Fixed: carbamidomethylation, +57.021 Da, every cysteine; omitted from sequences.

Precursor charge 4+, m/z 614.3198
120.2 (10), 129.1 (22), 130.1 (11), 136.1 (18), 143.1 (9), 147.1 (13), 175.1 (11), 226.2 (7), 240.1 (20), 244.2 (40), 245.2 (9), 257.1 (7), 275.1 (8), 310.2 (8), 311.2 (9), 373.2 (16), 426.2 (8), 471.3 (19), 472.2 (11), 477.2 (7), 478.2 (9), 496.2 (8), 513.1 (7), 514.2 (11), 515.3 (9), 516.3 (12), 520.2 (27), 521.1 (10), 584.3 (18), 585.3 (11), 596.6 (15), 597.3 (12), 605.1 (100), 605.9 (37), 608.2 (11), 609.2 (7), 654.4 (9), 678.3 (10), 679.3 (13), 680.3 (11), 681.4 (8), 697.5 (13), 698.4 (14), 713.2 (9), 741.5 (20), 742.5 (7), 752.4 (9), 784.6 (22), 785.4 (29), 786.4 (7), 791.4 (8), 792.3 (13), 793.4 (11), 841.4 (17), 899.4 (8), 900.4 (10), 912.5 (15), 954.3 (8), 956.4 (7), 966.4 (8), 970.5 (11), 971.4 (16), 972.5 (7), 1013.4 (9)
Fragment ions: {"175.1": "y1", "373.2": "a4", "496.2": "b5-18", "514.2": "b5", "597.3": "b6-18 or y10^2", "654.4": "y11^2", "698.4": "y12^2", "741.5": "y13^2", "752.4": "y6", "785.4": "y14^2", "841.4": "y15^2", "971.4": "y18^2"}
Proposed sequence: EPSSLTSALSSSDAQQIAHQLKR
How sure: 0.99
Mods: none
Formula: C102H172N32O38
Mass error: -0.4 ppm
Intensity explained: 19%
Protein's organism: Drosophila melanogaster
Precursor neutral mass: 2453.250 Da
Order not shown by the fragments: E1-L5, T6-A8, D13-I17, A18-K22

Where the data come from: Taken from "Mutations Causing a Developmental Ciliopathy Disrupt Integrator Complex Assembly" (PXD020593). Organisms in this study: Drosophila melanogaster and Homo sapiens. Sample details: strain: S2. The peptides result from digestion with trypsin. Spectra from Orbitrap Fusion. The fragment scans are low resolution (about ±0.5 m/z).